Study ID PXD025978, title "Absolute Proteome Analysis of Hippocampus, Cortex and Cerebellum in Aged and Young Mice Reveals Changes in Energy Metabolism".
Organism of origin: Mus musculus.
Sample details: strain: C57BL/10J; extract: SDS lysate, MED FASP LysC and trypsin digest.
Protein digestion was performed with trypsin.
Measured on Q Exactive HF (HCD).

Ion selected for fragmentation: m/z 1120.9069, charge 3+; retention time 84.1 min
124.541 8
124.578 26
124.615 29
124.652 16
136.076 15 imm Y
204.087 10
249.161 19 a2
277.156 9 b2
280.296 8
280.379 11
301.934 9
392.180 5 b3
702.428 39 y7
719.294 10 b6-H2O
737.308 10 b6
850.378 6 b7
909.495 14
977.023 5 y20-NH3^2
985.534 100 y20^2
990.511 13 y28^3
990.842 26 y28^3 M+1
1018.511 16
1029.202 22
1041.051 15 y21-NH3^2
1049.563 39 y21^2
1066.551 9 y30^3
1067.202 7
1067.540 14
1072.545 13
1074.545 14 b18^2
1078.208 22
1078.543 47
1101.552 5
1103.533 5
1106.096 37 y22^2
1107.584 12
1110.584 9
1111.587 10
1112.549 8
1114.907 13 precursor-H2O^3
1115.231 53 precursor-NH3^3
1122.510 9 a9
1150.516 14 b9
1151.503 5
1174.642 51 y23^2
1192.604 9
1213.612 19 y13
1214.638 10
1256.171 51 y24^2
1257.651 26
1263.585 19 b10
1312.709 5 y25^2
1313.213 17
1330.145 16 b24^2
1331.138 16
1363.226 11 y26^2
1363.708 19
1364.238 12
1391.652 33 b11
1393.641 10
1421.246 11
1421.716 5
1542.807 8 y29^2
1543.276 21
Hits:
1. YLDEDTIYHLQPSGRFVIGGPQGDAGLTGRK | 0.90
Mods: none
Monoisotopic mass: 3359.6899 Da
Precursor mass error: +2.7 ppm
Intensity explained: 58%
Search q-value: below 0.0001
From protein: S-adenosylmethionine synthase isoform type-2 (Mat2a, Q3THS6)
Protein's organism: Mus musculus
Precursor neutral mass: 3359.699 Da
Residues whose order the peaks leave open: E4-D5, P12-I18, G19-D24, A25-K31